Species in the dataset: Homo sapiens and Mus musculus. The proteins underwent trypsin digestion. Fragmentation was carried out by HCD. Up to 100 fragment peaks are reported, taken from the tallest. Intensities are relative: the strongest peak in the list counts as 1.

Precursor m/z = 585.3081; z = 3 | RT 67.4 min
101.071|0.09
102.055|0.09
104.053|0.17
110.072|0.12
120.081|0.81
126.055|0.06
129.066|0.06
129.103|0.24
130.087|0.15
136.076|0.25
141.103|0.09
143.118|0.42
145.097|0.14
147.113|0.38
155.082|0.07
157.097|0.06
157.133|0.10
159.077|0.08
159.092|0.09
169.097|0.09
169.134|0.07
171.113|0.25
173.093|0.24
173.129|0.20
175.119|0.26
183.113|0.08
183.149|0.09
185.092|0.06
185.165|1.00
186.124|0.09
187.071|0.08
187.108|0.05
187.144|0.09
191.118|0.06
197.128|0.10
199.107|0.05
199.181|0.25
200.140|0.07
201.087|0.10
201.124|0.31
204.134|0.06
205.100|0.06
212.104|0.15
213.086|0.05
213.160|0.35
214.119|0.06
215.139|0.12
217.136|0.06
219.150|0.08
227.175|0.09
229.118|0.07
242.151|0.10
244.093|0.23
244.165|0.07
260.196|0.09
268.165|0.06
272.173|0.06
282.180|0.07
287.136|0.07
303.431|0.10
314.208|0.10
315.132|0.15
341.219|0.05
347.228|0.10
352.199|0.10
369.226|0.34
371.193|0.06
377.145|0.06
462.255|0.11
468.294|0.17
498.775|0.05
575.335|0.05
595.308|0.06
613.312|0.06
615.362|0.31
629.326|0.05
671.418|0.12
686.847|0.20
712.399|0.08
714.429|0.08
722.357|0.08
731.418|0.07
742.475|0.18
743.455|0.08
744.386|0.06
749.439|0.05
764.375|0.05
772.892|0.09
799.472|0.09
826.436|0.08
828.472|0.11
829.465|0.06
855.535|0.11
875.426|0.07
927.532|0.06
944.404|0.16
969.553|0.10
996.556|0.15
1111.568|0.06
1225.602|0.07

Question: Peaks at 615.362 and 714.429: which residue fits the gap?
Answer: The spacing of 99.067 matches valine (V), whose residue mass is 99.068.

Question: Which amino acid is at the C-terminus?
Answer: R, that is, arginine.

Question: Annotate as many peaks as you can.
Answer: 175.119 = y1 +R; 272.173 = y2 +P; 369.226 = y3 +P; 468.294 = y4 +V; 615.362 = y5 +F; 714.429 = y6 +V; 828.472 = y7 +N; 171.113 = b2 +AV; 242.151 = b3 +A; 371.193 = b4 +E; 352.199 = y3-NH3; 143.118 = a2; 102.055 = imm(E); 104.053 = imm(M); 120.081 = imm(F)

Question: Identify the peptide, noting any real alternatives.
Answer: AVAEMNPNVNVFVPPR
Probability correct: 0.99

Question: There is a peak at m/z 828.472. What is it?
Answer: Ion: y7. m/z: 828.472. Corresponds to the last 7 residues (NVFVPPR), charge 1+.

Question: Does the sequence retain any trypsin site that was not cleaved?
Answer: No site was missed.

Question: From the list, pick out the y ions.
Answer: y1, y2, y3, y4, y5, y6 and y7.